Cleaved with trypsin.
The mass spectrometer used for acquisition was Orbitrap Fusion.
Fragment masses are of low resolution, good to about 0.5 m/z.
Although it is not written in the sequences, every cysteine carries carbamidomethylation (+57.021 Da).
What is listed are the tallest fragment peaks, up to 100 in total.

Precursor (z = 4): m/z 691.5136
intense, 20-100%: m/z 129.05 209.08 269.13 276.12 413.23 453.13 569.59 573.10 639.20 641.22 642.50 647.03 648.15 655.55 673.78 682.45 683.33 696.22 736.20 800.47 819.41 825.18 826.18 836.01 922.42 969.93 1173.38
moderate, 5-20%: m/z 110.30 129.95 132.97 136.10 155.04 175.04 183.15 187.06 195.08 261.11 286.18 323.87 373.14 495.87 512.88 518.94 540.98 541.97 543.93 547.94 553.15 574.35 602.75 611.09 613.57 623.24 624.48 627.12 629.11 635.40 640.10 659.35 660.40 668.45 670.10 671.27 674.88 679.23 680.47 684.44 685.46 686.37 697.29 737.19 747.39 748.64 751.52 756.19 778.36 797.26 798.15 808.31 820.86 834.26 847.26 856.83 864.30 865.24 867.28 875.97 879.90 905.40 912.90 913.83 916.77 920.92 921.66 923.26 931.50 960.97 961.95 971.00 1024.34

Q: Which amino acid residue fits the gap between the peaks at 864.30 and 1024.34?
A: For a gap of 160.04, the match is cysteine (C) with carbamidomethylation, with residue mass 160.03.

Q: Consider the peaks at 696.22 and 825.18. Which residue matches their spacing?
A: They sit 128.96 apart, and that matches glutamate (E) (residue mass 129.04).

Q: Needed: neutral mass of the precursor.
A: Computed: 2762.025 Da. Method: (m/z − 1.00728) × 4.

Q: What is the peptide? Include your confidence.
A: HGEEWGEPGNCEAGDNCQYCHTR, probability 99%

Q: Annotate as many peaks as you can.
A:
ion	m/z
Imm-Y	136.10
y1	175.04
b2	195.08
y2	276.12
y3	413.23
b4	453.13
b11^2 or y9^2	627.12
b5	639.20
b5 13C	640.10
y16^3	647.03
b6	696.22
b6 13C	697.29
y5	736.20
b14^2 or y12^2	756.19
a7	797.26
b7	825.18
b7 13C	826.18
y13^2	836.01
y6-NH3	847.26
y6	864.30
b8	922.42
b8 13C	923.26
y16^2	969.93
y7	1024.34

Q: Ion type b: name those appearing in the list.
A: b2, b4, b5, b6, b7 and b8.

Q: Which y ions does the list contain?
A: y1, y2, y3, y5, y6, y7, y13 and y16.